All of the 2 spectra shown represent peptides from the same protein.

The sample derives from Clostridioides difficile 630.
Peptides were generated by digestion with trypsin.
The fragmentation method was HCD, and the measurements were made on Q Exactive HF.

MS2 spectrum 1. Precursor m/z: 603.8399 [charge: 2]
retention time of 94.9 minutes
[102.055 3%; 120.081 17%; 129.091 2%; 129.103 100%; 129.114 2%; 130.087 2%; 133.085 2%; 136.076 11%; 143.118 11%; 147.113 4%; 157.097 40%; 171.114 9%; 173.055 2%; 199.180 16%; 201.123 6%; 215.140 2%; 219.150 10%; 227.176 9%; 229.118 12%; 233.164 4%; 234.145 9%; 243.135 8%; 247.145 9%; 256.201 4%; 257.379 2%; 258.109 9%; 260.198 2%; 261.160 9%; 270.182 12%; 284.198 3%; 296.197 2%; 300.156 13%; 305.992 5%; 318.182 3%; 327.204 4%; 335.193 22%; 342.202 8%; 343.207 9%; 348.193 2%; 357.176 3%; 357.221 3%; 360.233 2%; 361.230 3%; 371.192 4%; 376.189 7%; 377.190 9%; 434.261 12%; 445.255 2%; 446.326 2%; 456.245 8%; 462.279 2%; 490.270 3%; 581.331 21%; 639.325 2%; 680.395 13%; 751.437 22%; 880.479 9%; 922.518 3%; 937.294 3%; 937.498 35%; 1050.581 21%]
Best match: [+43.0058]-ILGEAVFVTSK [0.90]
Peak assignments:
| m/z | ion |
|---|---|
| 129.10 | a1 |
| 157.10 | b1 |
| 937.50 | y9 |
| 335.19 | y3 |
| 751.44 | y7 |
| 581.33 | y5 |
| 1050.58 | y10 |
| 120.08 | F immonium |
| 300.16 | int(LGE) |
| 680.40 | y6 |
| 270.18 | b2 |
| 434.26 | y4 |
| 143.12 | int(LG-CO) |
| 219.15 | int(VF-CO) |
| 234.15 | y2 |
| 171.11 | int(LG) |
| 880.48 | y8 |
| 258.11 | int(GEA) |
| 247.15 | int(VF) |
| 456.25 | b4 |
| 201.12 | int(VT) |
| 371.19 | int(LGEA) |
| 327.20 | b3 |
| 147.11 | y1 |
| 102.06 | E immonium |
| 318.18 | int(AVF) |
| 357.18 | int(GEAV) |
| 130.09 | y1-NH3 |
| 348.19 | int(FVT) |

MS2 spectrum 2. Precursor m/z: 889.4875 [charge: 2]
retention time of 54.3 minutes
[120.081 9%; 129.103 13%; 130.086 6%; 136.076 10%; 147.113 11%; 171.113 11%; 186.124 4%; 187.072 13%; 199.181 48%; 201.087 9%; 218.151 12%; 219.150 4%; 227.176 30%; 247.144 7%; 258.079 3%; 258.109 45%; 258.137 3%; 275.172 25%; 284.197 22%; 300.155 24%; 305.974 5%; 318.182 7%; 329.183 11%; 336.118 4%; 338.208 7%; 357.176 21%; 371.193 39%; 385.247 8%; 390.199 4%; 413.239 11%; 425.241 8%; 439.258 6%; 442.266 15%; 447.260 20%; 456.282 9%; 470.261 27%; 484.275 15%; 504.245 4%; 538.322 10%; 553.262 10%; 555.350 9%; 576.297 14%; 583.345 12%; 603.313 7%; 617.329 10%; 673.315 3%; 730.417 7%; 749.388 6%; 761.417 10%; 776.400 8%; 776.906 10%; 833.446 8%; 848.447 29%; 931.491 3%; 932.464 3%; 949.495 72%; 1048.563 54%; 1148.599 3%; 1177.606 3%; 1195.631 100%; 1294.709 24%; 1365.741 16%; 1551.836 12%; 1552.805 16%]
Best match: ILGEAVFVTSK[+57.0215]ETQAK [0.90]
Peak assignments:
| m/z | ion |
|---|---|
| 1195.63 | y10 |
| 949.50 | y8 |
| 1048.56 | y9 |
| 199.18 | a2 |
| 258.11 | int(GEA) |
| 371.19 | int(LGEA) |
| 227.18 | b2 |
| 848.45 | y7 |
| 1294.71 | y11 |
| 300.16 | int(LGE) |
| 284.20 | b3 |
| 357.18 | int(GEAV) |
| 447.26 | y4 |
| 1365.74 | y12 |
| 484.28 | b5 |
| 576.30 | y5 |
| 187.07 | int(GE) |
| 129.10 | y1-H2O |
| 218.15 | y2 |
| 583.35 | b6 |
| 413.24 | b4 |
| 171.11 | int(LG) |
| 329.18 | y3-NH3 |
| 147.11 | y1 |
| 776.91 | y14++ isotope |
| 761.42 | y6 |
| 201.09 | int(EA) |
| 456.28 | a5 |
| 555.35 | a6 |
| 120.08 | F immonium |
| 385.25 | a4 |
| 776.40 | y14++ |
| 318.18 | int(AVF) |
| 730.42 | b7 |
| 247.14 | int(VF) |
| 130.09 | y1-NH3 |
| 219.15 | int(VF-CO) |
| 932.46 | y8-NH3 |
| 931.49 | y8-H2O |

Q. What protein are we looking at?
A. Pyridoxamine 5'-phosphate oxidase family protein (CD630_02790, Q18D22).

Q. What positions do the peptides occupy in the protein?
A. ILGEAVFVTSK (73-83), ILGEAVFVTSKETQAK (73-88).

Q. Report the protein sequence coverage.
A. Sequence coverage: 16/131 residues, 12%.